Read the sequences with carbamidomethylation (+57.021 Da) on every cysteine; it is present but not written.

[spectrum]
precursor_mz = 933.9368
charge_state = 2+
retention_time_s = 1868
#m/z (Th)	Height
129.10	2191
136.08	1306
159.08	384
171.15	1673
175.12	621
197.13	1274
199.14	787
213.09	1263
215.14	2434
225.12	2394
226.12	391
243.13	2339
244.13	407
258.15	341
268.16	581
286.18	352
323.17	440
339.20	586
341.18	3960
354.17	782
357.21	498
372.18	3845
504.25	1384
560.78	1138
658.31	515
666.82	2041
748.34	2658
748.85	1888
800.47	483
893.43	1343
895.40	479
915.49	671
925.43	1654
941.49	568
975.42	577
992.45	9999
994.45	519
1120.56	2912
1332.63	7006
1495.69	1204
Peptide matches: {"ELEYPDKPNTNYNNR": "99%"}
Monoisotopic mass: 1865.8544 Da
Bonds covered: 7 of 14
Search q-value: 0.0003
From protein: Transketolase-like pyrimidine-binding domain-containing protein (PANT1444_LOCUS12435, A0A6T7SKE6)
Position in protein: 425-439
Peaks accounted for:
y8 992.45
y11 1332.63
int PDK 341.18
b3 372.18
y9 1120.56
y12(2+) 748.34
a2 215.14
b2-H2O 225.12
b2 243.13
y11(2+) 666.82
immonium Y 136.08
int PD 213.09
y12 1495.69
y9(2+) 560.78
b3-H2O 354.17
y1 175.12
y8-NH3 975.42
y11-NH3(2+) 658.31
y7 895.40
int DK 244.13

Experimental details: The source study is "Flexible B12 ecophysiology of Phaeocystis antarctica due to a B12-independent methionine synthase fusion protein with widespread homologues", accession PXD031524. In terms of species, the sample is from Phaeocystis antarctica. Protease for the digest: trypsin. Instrument: Q Exactive.